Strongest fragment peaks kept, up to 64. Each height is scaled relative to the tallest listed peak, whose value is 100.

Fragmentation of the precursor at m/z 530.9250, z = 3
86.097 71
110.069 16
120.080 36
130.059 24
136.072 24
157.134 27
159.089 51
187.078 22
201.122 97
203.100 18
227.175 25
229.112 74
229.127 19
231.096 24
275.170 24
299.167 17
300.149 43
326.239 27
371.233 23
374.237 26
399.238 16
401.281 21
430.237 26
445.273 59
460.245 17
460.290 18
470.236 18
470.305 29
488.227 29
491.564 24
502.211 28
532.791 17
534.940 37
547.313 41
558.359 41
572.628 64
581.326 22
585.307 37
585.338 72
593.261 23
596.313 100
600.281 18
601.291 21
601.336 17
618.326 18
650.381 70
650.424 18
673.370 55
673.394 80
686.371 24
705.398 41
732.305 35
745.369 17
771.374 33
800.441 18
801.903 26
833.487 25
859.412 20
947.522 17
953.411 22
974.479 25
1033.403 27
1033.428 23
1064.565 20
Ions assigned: y2 at 275.17; y3 at 374.24; y4 at 445.27; y5 at 558.36; y6 at 673.39; y7²⁺ at 430.24; y8 at 974.48; y13²⁺ at 745.37; b2 at 231.10; b5 at 488.23; b7 at 732.31; b9 at 1033.40; a2 at 203.10; int(AVQ) at 299.17; imm L/I at 86.10; imm W at 159.09
Best hit: TEGSLEDWDIAVQK (prob. 90%)
Modified residues: none
Monoisotopic mass: 1589.7573 Da
Mass error: -2.6 ppm
Bond coverage: 10 of 13
Protein match: Spliceosome associated factor 3, U4/U6 recycling protein (SART3, Q15020)
Measured neutral mass: 1589.753 Da

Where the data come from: This one is from Homo sapiens. Conditions of this sample: strain: 201B7 induced pluripotent stem cell line (passage 32); material: cell lysate tryptic digest. Proteolysis: trypsin. Analysis was carried out on TripleTOF 5600.